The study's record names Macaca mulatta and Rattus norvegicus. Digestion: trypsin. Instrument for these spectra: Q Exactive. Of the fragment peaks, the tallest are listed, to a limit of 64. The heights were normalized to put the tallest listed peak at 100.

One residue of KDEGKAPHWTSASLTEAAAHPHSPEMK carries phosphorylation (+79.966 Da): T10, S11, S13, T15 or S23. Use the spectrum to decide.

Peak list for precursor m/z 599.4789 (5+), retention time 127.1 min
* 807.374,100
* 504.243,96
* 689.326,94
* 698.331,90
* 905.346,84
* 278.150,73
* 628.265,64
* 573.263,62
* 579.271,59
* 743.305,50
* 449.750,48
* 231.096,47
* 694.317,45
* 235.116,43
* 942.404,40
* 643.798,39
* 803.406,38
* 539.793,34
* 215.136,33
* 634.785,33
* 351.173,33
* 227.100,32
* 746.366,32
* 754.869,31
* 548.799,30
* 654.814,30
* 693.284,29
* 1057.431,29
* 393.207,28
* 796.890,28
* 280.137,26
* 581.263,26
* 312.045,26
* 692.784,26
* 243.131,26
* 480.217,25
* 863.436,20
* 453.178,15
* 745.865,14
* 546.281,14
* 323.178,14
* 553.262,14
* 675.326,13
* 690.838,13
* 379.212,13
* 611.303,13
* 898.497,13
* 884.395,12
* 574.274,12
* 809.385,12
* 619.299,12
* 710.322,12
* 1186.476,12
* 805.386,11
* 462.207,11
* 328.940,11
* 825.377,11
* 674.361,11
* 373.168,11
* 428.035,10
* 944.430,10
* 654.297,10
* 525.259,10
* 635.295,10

Looking at y11^2 at 628.265, y12^2 at 692.784 and y7 at 905.346, the match is with S23, not with T15. The observation of y11^2 at 628.265, b13^2 at 698.331 and y7 at 905.346 is consistent with S23 and inconsistent with S13. Judged by y11^2 at 628.265, b13^2 at 698.331 and y7 at 905.346, the fit is to S23 and not to S11. The site is S23, and the peptide is written KDEGKAPHWTSASLTEAAAHPHS[+79.9663]PEMK.

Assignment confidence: very high
Assigned peaks:
ion	m/z
y7-98	807.374
y4	504.243
b13-18^2	689.326
b13^2	698.331
y7	905.346
y2	278.150
y11^2	628.265
y5-98	573.263
y11-98^2	579.271
y13^2	743.305
TE internal	231.096
y13-98^2	694.317
PH internal	235.116
y12-98^2	643.798
LT internal	215.136
AAAH internal	351.173
b2-17	227.100
b14-17^2	746.366
b14^2	754.869
b12^2	654.814
y12^2 isotope	693.284
y19-17^2	1057.431
b15-17^2	796.890
AAH internal	280.137
y12^2	692.784
b8	863.436
y7^2	453.178
b14-18^2	745.865
b6-18	611.303
b11^2	619.299
y6-98	710.322
b15^2	805.386
b3	373.168
y8-98	944.430
b9^2	525.259